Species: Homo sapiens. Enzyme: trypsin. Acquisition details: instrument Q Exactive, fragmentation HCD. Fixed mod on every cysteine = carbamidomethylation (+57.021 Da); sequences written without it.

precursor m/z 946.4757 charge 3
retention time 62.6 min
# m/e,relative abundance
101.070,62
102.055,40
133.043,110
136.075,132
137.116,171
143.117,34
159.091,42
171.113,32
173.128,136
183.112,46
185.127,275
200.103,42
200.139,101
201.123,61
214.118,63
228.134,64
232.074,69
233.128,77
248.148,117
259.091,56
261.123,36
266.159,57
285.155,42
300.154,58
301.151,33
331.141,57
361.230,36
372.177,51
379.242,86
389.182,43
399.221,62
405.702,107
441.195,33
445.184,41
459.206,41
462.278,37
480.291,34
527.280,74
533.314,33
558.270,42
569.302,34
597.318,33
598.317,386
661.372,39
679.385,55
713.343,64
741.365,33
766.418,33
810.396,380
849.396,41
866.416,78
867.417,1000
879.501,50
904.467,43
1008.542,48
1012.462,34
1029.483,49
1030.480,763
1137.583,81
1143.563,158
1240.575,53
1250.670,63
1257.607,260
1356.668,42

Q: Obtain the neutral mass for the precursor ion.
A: Evaluating 3 × (m/z − 1.00728) gives 2836.405 Da.

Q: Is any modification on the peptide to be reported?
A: Yes. The peptide carries the following: a heavy SILAC label on K2 and a heavy SILAC label on R25.

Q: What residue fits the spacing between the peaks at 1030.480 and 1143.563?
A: A difference of 113.083 is observed; it matches leucine or isoleucine (L/I), residue mass 113.084.

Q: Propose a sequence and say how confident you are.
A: EK[+8.0142]ITAQSIEELCAVNLYGPDAQVDR[+10.0083], very strong

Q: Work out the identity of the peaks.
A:
| m/z | ion |
|---|---|
| 101.07 | Imm-Q |
| 102.06 | a(1) |
| 133.04 | Imm-C(cam) |
| 136.08 | Imm-Y |
| 143.12 | internal AV-CO |
| 171.11 | internal AV |
| 173.13 | internal SI-CO |
| 183.11 | internal SI-H2O |
| 185.13 | y(1) |
| 200.10 | internal AQ |
| 200.14 | internal NL-CO |
| 201.12 | internal SI |
| 214.12 | internal VN |
| 228.13 | internal NL |
| 232.07 | internal CA |
| 248.15 | b(2)-H2O |
| 259.09 | internal EE |
| 266.16 | b(2) |
| 285.16 | internal AVN |
| 300.15 | y(2) |
| 301.15 | internal TAQ |
| 331.14 | internal CAV |
| 361.23 | b(3)-H2O |
| 372.18 | internal IEE |
| 379.24 | b(3) |
| 399.22 | y(3) |
| 405.70 | y(7)^2+ |
| 445.18 | internal CAVN |
| 459.21 | internal SIEE |
| 462.28 | b(4)-H2O |
| 480.29 | b(4) |
| 527.28 | y(4) |
| 533.31 | b(5)-H2O |
| 569.30 | b(10)^2+ |
| 598.32 | y(5) |
| 661.37 | b(6)-H2O |
| 679.39 | b(6) |
| 713.34 | y(6) |
| 741.37 | b(13)^2+ |
| 766.42 | b(7) |
| 810.40 | y(7) |
| 867.42 | y(8) |
| 879.50 | b(8) |
| 904.47 | b(16)^2+ |
| 1008.54 | b(9) |
| 1012.46 | y(9)-H2O |
| 1030.48 | y(9) |
| 1137.58 | b(10) |
| 1143.56 | y(10) |
| 1240.58 | y(11)-NH3 |
| 1250.67 | b(11) |
| 1257.61 | y(11) |
| 1356.67 | y(12) |